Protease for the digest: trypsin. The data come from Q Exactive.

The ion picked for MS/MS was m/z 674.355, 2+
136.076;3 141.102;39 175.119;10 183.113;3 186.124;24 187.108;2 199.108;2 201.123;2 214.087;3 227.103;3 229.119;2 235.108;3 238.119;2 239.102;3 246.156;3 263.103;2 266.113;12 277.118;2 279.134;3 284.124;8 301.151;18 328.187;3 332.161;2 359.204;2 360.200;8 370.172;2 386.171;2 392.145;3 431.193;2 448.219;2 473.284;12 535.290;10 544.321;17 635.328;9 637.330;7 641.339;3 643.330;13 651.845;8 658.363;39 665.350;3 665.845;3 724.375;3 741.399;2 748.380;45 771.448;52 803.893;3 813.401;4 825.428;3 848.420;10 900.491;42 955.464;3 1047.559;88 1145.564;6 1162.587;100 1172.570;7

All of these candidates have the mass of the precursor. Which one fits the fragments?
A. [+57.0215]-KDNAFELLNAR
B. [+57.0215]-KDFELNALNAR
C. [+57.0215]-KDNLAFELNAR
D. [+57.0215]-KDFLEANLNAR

[+57.0215]-KDFELNALNAR, option B. b and y ions matched: 8 for A, 13 for B, 8 for C and 11 for D.

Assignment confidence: fairly confident
Lower-ranked matches: K[+57.0215]DFELNALNAR, doubtful
Fragment matches for the leading candidate: 175.119 is y1, 186.124 is b1, 235.108 is int DF-CO, 246.156 is y2, 263.103 is int DF, 277.118 is int FE, 284.124 is b2-NH3, 301.151 is b2, 360.200 is y3, 392.145 is int DFE, 431.193 is b3-NH3, 448.219 is b3, 473.284 is y4, 544.321 is y5, 641.339 is y6-NH3, 658.363 is y6, 665.350 is prec-H2O 2+, 665.845 is prec-NH3 2+, 771.448 is y7, 900.491 is y8, 1047.559 is y9, 1145.564 is y10-NH3, 1162.587 is y10